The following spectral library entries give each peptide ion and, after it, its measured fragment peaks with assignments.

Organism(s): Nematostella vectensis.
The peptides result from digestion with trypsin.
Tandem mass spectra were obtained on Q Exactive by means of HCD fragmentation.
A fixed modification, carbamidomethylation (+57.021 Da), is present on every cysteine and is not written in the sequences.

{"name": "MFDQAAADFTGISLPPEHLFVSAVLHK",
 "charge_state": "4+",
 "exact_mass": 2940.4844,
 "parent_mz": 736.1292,
 "productMz": [203.121, 205.116, 229.119, 231.116, 240.134, 246.181, 251.121, 266.161, 279.117, 284.172, 360.159, 397.253, 430.303, 567.362, 593.238, 664.266, 680.454, 688.888, 728.411, 765.408, 793.955, 837.477, 850.324, 865.537, 866.530, 900.536, 922.525, 936.568, 937.567, 978.506, 1016.986, 1077.567, 1084.636, 1155.473, 1179.613, 1190.656, 1300.709, 1301.714, 1376.766, 1473.823],
 "h": [100, 18, 22, 40, 10, 12, 28, 10, 9, 16, 23, 9, 11, 16, 11, 10, 9, 12, 19, 13, 12, 29, 19, 21, 27, 11, 15, 17, 24, 11, 11, 14, 13, 11, 11, 20, 9, 9, 13, 15],
 "ion": ["", "", "", "", "", "", "a2", "y2-18", "b2", "y2", "", "y3", "", "y5", "b5", "", "", "y12^2+", "y13-18^2+", "", "y14^2+", "y15^2+", "", "", "", "y8", "y17^2+", "", "", "", "", "", "", "b11", "", "", "", "", "y12", "y13"]}
Conf.: 99%

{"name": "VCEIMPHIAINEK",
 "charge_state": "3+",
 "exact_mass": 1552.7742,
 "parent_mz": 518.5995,
 "productMz": [110.072, 117.103, 120.081, 129.102, 130.086, 133.043, 136.076, 143.118, 147.113, 167.056, 171.077, 175.119, 201.124, 215.139, 232.111, 235.119, 243.080, 243.134, 260.106, 262.085, 290.081, 299.061, 344.977, 359.029, 390.198, 403.164, 412.735, 415.036, 416.262, 461.261, 545.306, 574.320, 638.843, 660.330, 687.402, 727.862, 728.364, 824.460, 921.513, 1052.555],
 "h": [32, 50, 55, 34, 17, 18, 26, 18, 30, 16, 15, 20, 14, 39, 14, 21, 17, 30, 24, 18, 43, 100, 17, 13, 15, 46, 41, 21, 18, 66, 16, 44, 13, 16, 30, 15, 15, 17, 66, 15],
 "ion": ["H immonium", "", "", "y1-18", "y1-17", "C(cam) immonium", "", "", "y1", "", "", "", "", "", "a2", "", "", "", "b2", "", "", "", "", "", "y3", "internal-CEI", "y7^2+", "", "", "y8^2+", "", "y5", "y11-18^2+", "", "y6", "y12^2+", "y12^2+ 13C", "y7", "y8", "y9"]}
Conf.: 99%

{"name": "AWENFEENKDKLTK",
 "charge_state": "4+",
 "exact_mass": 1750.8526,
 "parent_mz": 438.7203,
 "productMz": [121.084, 129.102, 130.065, 130.086, 132.081, 147.113, 159.092, 170.060, 181.061, 187.087, 215.139, 226.082, 226.118, 230.129, 230.150, 248.160, 258.123, 328.129, 361.243, 423.756, 470.761, 479.272, 487.239, 488.280, 489.340, 492.917, 493.245, 501.209, 534.787, 543.793, 552.800, 555.268, 604.365, 609.337, 626.332, 663.326, 683.355, 738.868, 747.876, 799.393],
 "h": [16, 87, 33, 37, 87, 47, 67, 65, 23, 100, 15, 26, 17, 83, 18, 50, 65, 23, 18, 25, 17, 59, 18, 36, 20, 21, 21, 15, 16, 63, 46, 20, 26, 16, 47, 25, 21, 15, 17, 17],
 "ion": ["", "y1-18", "", "y1-17", "", "y1", "W immonium", "", "", "", "internal-LT", "", "", "a2", "y2-18", "y2", "b2", "", "y3", "y7^2+", "", "y8-18^2+", "", "y8^2+", "y4", "", "", "b4", "", "y9-18^2+", "y9^2+", "", "y5", "", "y10^2+", "", "y11^2+", "y12-18^2+", "y12^2+", ""]}
Conf.: 99%

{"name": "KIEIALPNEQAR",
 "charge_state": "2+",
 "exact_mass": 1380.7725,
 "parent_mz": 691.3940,
 "productMz": [97.936, 120.081, 129.102, 136.076, 147.113, 175.119, 197.165, 215.139, 217.082, 233.164, 242.186, 243.134, 251.103, 279.098, 296.160, 314.171, 335.171, 371.229, 426.164, 457.256, 514.255, 538.779, 555.346, 570.305, 578.297, 587.306, 668.428, 682.369, 697.342, 714.354, 732.864, 768.378, 827.432, 898.473, 996.442, 1011.549, 1076.543, 1140.603, 1173.595, 1253.664],
 "h": [6, 32, 100, 17, 17, 5, 14, 19, 5, 5, 6, 14, 39, 28, 5, 15, 5, 7, 18, 10, 6, 10, 6, 5, 5, 57, 14, 11, 11, 69, 11, 6, 25, 37, 5, 18, 13, 41, 17, 12],
 "ion": ["", "", "", "", "", "y1", "", "", "", "", "b2", "", "", "", "internal-EIA-18", "internal-EIA", "", "b3", "", "", "", "", "b5", "", "", "", "b6", "", "", "y6", "", "", "y7", "y8", "", "y9", "", "y10", "", "y11"]}
Conf.: 99%